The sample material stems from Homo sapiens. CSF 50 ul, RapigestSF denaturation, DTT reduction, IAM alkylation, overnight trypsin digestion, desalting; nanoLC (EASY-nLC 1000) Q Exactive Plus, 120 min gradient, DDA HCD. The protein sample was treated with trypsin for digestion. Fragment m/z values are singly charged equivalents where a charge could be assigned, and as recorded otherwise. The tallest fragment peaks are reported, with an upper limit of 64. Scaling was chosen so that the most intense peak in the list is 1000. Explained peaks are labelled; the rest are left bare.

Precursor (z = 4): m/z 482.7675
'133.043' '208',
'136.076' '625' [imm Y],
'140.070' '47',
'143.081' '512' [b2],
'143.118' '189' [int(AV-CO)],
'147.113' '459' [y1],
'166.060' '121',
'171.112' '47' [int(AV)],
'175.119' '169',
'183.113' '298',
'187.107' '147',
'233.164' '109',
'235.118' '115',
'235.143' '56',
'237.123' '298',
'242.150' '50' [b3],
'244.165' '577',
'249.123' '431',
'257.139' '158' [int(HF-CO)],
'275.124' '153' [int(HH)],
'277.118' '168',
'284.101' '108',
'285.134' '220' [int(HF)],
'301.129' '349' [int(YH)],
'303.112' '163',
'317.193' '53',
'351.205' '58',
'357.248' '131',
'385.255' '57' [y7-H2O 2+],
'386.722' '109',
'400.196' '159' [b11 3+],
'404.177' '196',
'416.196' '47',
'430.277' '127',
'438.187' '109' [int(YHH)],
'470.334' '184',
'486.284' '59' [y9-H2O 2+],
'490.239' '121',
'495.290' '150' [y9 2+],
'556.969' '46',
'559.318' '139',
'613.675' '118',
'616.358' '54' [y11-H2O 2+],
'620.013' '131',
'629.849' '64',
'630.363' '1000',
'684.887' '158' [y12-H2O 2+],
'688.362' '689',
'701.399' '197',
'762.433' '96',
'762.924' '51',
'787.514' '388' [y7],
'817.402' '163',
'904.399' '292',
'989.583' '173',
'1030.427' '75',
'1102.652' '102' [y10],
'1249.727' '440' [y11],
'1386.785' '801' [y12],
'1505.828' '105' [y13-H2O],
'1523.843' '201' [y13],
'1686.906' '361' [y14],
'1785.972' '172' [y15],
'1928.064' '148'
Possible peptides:
  AAVYHHFISDGVRKSLK	99%
Chemical formula: C88H138N26O23 | Calculated monoisotopic mass: 1927.0428 Da | Bonds covered: 10 of 16 | Taxon: Homo sapiens | Precursor neutral mass: 1927.041 Da